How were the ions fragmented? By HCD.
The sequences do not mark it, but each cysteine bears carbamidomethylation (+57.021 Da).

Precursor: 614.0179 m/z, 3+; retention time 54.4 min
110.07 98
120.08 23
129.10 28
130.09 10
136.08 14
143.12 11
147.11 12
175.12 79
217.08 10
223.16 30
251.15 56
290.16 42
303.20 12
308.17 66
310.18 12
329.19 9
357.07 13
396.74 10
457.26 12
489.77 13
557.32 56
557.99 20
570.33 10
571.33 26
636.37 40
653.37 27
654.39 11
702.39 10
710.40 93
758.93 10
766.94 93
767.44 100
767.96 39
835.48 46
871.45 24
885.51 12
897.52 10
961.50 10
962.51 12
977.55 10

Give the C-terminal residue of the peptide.
R, arginine.

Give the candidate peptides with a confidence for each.
AVHLNTLLGERPVQHR
Match confidence: 99%

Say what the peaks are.
immonium H at 110.07, a2 at 143.12, y1 at 175.12, int(HL-CO) at 223.16, int(HL) at 251.15, b3-H2O at 290.16, b3 at 308.17, y6(2+) at 396.74, y8(2+) at 489.77, y14(3+) at 557.32, y5 at 636.37, y11(2+) at 653.37, y12(2+) at 710.40, y13(2+) at 766.94, y13(2+) 13C at 767.44, y14(2+) at 835.48, y8-NH3 at 961.50, y8-NH3 13C at 962.51